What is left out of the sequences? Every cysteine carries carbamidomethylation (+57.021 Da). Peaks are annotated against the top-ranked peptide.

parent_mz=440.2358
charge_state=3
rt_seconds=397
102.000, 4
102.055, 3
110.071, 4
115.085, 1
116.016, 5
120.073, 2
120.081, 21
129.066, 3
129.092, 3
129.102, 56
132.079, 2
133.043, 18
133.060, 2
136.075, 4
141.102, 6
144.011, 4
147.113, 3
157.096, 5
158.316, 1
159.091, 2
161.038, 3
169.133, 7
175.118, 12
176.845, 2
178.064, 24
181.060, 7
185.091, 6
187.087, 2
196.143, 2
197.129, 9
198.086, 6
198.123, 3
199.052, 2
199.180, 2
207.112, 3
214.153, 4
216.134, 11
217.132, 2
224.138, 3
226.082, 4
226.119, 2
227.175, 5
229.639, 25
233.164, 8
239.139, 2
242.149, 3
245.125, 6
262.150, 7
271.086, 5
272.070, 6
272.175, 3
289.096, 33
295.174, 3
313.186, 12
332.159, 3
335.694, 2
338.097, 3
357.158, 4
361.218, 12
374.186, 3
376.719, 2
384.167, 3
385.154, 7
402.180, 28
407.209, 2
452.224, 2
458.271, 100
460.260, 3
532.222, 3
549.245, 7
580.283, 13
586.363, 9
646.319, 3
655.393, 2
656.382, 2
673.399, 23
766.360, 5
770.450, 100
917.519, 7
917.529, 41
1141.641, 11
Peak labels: y1 (175.118); y2 (262.150); y3 (361.218); y4 (458.271); y4(2+) (229.639); y5 (586.363); y6 (673.399); y7 (770.450); y8 (917.519); b2 (289.096); b3 (402.180); b4 (549.245); y2-NH3 (245.125); y6-H2O (655.393); y10-NH3 (1141.641); b2-H2O (271.086); b2-NH3 (272.070); b3-H2O (384.167); b3-NH3 (385.154); b4-NH3 (532.222); a1 (133.043); a3 (374.186); internal-PS-CO (157.096); internal-PV-CO (169.133); internal-PS (185.091); internal-PV (197.129); internal-SK-H2O (198.123); internal-QI-CO (214.153); internal-SK (216.134); internal-QI (242.149); internal-PSK-H2O (295.174); internal-PSK (313.186); internal-FPS (332.159); immonium F (120.081)
Interpretation: CQIFPSKPVSR
Conf.: confident, 99%
Mods: only the fixed ones; Elemental formula: C58H95N17O16S; Calculated mass: 1317.6863 Da; Explained intensity: 66%; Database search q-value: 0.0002; Residues the ladder does not order: C1-Q2

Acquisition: The protein sample was treated with trypsin for digestion. The instrument in this experiment was Orbitrap Fusion Lumos.